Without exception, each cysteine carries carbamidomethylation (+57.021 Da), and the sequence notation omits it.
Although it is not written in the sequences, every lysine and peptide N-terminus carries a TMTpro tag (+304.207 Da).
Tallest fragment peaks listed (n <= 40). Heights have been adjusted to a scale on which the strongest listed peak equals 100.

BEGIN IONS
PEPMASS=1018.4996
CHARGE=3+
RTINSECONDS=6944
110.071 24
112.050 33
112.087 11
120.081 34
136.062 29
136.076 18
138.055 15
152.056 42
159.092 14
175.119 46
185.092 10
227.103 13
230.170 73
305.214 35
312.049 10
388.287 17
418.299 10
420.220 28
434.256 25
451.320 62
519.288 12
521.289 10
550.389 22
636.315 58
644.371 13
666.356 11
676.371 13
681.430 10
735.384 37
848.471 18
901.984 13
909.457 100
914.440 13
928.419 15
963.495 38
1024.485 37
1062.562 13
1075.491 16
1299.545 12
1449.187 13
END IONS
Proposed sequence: ESDVIDVMEKCDDGWFVGTSR [99%]
Modified residues: only the fixed ones | Formula: C119[13C]14H207N29[15N]4O44S2 | Monoisotopic mass: 3052.4767 Da | Mass error: +0.1 ppm | Matched intensity: 53% | Taxon: Homo sapiens | Order not shown by the fragments: M8-K10, C11-D12, G14-W15, G18-S20
Peak assignments: immonium R-NH3 = 112.087; immonium F = 120.081; immonium W = 159.092; y1 = 175.119; cleaved tag = 305.214; y4 = 420.220; b1 = 434.256; y5 = 519.288; b2 = 521.289; b3 = 636.315; y6 = 666.356; b4 = 735.384; b5 = 848.471; y8 = 909.457; b6 = 963.495; y9 = 1024.485; b7 = 1062.562; y11 = 1299.545

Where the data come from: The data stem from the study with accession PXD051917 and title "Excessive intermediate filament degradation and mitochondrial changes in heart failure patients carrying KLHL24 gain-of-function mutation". In terms of species, the sample is from Homo sapiens. Digested with trypsin. For these measurements the instrument was Orbitrap Exploris 480 and fragmentation was done by HCD.